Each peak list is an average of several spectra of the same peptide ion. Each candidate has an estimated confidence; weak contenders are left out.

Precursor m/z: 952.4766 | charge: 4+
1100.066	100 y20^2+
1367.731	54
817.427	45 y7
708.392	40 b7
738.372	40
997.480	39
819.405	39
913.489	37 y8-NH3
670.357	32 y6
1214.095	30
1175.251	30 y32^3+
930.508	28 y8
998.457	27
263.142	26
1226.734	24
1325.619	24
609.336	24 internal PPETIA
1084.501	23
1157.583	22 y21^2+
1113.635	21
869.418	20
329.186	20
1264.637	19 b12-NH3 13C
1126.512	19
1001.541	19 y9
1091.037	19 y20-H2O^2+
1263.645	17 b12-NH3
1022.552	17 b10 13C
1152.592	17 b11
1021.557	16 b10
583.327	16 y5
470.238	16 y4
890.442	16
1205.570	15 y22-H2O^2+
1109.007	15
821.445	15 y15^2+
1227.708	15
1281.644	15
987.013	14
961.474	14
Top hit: LGIPPETIAEMQVNDPQGFQHFAGN(+0.98)LALFSLGHEK
Probability: 85%
Not ruled out: something unlisted - 15%
Mods: deamidation on N25
Theoretical neutral mass: 3805.8774 Da
Cleavages seen: 13 of 34
Order not fixed by the main ion series: L1-I3, P4-T7, I8-E10, Q12-N14, P16-Q20, H21-L26, G32-K35

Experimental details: Material from Escherichia coli was analysed. Ion dissociation was performed by HCD.